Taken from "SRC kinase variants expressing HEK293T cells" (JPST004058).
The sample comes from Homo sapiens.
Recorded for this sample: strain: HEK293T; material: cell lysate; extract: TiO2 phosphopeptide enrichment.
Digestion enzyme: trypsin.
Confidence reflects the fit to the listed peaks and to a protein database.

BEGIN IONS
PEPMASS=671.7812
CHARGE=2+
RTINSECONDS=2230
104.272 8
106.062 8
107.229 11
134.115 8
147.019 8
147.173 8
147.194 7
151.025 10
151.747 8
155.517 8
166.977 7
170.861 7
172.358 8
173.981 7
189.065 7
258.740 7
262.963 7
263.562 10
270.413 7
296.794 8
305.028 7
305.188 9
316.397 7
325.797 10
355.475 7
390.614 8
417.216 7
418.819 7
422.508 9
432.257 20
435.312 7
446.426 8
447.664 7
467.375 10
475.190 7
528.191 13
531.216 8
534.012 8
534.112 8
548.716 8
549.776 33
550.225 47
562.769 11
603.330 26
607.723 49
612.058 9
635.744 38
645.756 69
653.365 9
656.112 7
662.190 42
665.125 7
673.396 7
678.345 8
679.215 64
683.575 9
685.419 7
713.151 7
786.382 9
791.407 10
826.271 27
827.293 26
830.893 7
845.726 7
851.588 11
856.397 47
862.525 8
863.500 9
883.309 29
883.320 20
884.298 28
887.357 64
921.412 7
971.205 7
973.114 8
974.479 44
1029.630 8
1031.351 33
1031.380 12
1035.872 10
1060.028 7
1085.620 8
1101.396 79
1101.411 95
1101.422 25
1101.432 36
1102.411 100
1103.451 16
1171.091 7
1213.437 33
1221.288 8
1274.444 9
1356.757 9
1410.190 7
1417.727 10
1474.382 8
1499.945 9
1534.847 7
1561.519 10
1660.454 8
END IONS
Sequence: LQAFGFC(cam)EY(ph)K
Match probability: 90%
Could also be: none
Formula: C59H84N13O19PS; Theoretical neutral mass: 1341.5465 Da; Precursor mass error: +1.0 ppm; Explained intensity: 21%; Cleavages seen: 4 of 9; Protein: RNA-binding protein 25 (RBM25, P49756); Position in protein: 126-135; Taxon: Homo sapiens
Marked peaks: y4-NH3 (662.190), y4 (679.215), y5 (826.271), y6 (883.309), y8 (1101.411), y8 M+1 (1102.411)